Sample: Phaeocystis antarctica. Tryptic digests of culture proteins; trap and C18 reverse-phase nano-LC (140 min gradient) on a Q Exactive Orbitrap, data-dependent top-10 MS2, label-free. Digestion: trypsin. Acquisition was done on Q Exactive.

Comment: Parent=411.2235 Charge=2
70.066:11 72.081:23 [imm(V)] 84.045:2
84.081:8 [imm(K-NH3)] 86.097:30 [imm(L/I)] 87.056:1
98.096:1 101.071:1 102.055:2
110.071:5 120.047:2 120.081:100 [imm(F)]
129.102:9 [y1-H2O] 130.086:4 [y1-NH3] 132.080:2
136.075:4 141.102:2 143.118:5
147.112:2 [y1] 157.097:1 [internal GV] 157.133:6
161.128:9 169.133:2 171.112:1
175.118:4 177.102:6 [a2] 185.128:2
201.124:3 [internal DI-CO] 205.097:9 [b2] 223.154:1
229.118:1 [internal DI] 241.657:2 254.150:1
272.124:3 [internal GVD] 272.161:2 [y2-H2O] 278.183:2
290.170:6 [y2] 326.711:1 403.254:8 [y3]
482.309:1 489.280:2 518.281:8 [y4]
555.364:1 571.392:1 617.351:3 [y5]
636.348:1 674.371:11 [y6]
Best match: FGVDIE(+14.02)K
How sure: probable, 90%
Not ruled out: none
Calculated monoisotopic mass: 820.4331 Da
Error: -0.8 ppm
Intensity explained: 76%
Protein's organism: Phaeocystis antarctica